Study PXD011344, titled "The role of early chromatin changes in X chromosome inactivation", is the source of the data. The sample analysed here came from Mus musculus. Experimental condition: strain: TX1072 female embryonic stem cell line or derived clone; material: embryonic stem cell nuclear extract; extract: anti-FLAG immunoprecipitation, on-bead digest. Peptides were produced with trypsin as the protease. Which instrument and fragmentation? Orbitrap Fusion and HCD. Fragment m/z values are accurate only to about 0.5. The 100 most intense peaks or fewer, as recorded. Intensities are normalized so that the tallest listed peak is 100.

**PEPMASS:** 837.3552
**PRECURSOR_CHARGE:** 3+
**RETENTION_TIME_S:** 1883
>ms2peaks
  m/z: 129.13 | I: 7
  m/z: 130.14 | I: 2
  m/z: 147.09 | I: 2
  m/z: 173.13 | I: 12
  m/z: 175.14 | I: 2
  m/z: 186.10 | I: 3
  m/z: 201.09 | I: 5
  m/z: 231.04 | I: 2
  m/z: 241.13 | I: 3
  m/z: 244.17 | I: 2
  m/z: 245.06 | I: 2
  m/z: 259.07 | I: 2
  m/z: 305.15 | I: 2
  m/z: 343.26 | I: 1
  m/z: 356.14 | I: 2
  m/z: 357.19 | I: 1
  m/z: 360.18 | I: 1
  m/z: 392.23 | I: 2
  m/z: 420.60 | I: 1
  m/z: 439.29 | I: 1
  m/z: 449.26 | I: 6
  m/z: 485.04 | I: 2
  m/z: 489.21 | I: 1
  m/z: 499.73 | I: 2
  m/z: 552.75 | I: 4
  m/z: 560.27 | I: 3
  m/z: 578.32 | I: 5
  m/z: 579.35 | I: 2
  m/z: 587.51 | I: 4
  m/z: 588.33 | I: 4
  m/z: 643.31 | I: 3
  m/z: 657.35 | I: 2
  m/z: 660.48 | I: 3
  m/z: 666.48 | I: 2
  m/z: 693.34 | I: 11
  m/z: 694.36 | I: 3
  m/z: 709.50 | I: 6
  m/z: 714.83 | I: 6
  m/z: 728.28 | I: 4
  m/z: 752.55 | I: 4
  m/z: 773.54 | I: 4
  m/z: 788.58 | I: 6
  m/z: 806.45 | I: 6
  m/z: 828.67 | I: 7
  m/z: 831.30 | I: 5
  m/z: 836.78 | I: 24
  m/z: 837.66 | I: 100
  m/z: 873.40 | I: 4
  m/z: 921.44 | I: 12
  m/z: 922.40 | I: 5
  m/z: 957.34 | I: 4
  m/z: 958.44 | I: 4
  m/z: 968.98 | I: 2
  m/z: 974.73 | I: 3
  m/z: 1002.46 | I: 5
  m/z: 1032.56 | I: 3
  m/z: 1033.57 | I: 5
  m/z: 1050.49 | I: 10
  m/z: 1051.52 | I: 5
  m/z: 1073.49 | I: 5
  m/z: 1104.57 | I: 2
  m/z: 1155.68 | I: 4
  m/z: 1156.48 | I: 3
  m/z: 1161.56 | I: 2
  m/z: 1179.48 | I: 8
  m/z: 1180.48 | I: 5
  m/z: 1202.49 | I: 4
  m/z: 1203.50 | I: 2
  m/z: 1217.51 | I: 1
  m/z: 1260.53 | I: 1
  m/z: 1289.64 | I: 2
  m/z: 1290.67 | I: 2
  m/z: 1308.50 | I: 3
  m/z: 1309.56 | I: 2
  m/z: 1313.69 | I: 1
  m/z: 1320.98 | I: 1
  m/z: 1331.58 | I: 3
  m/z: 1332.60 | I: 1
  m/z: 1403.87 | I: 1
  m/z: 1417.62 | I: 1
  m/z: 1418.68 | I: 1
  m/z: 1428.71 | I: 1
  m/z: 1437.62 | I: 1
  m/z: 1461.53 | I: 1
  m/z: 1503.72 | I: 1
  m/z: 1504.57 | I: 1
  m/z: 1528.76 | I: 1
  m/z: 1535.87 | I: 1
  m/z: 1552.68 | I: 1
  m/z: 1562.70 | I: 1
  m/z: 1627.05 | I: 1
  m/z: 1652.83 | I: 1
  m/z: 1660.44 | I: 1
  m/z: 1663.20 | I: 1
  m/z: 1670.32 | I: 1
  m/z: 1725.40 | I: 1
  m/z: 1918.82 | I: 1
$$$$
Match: SLGKDGGLDDDEEEEDLDEGSGTK
ID confidence: 99%
Formula: C99H156N26O50; Bond coverage: 15 of 23; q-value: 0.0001; Precursor neutral mass: 2509.044 Da
Interpreted peaks: 129.13 y1-H2O; 147.09 y1; 173.13 a2; 201.09 b2; 241.13 b3-NH3; 305.15 y3; 392.23 y4; 449.26 y5; 560.27 y6-H2O; 578.32 y6; 579.35 y6 13C; 657.35 b13-H2O²⁺; 666.48 b13²⁺; 693.34 y7; 694.36 y7 13C; 728.28 b8; 806.45 y8; 831.30 prec-H2O³⁺; 921.44 y9; 922.40 y9 13C; 958.44 b10; 1032.56 y10-H2O; 1050.49 y10; 1051.52 y10 13C; 1073.49 b11; 1155.68 y22²⁺; 1161.56 y11-H2O; 1179.48 y11; 1180.48 y11 13C; 1202.49 b12; 1203.50 b12 13C; 1308.50 y12; 1309.56 y12 13C; 1331.58 b13; 1332.60 b13 13C; 1437.62 y13; 1552.68 y14